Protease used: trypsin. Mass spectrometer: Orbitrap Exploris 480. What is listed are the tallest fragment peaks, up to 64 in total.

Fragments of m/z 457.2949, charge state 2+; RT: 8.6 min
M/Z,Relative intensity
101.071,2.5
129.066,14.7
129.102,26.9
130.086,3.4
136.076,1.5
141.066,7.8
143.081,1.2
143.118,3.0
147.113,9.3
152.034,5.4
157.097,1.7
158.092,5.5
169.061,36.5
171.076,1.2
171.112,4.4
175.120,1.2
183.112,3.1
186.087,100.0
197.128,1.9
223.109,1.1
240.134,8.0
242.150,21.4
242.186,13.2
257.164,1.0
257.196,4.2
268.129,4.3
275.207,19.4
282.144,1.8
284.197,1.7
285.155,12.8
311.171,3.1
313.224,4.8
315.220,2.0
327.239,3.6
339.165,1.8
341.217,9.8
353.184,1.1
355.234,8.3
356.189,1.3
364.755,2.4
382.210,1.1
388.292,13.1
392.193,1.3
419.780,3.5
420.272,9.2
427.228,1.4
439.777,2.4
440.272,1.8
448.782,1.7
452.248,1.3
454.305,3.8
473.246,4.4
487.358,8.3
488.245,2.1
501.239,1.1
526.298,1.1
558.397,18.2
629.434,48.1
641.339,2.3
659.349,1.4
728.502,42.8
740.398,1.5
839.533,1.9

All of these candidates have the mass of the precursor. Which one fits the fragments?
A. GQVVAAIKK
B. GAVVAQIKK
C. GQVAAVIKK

Option: C; peptide: GQVAAVIKK. In terms of matched b and y ions, the counts are 10 for A, 5 for B and 14 for C.

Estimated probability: 99%
Peaks accounted for: y1+ 147.113; y2+ 275.207; y3+ 388.292; y4+ 487.358; y5+ 558.397; y6+ 629.434; y6++ 315.220; y7+ 728.502; y7++ 364.755; b2+ 186.087; b3+ 285.155; b4+ 356.189; b5+ 427.228; b6+ 526.298; y1-H2O+ 129.102; y1-NH3+ 130.086; y2-H2O+ 257.196; y8-NH3+ 839.533; y8-NH3++ 420.272; b2-NH3+ 169.061; b3-NH3+ 268.129; b4-NH3+ 339.165; a2+ 158.092; a3+ 257.164; prec-NH3++ 448.782; int AA 143.081; int VA-CO 143.118; int VA 171.112; int VAA 242.150; int IK 242.186; int AVI 284.197; int VAAV 341.217; int AAVI 355.234; Q immonium 101.071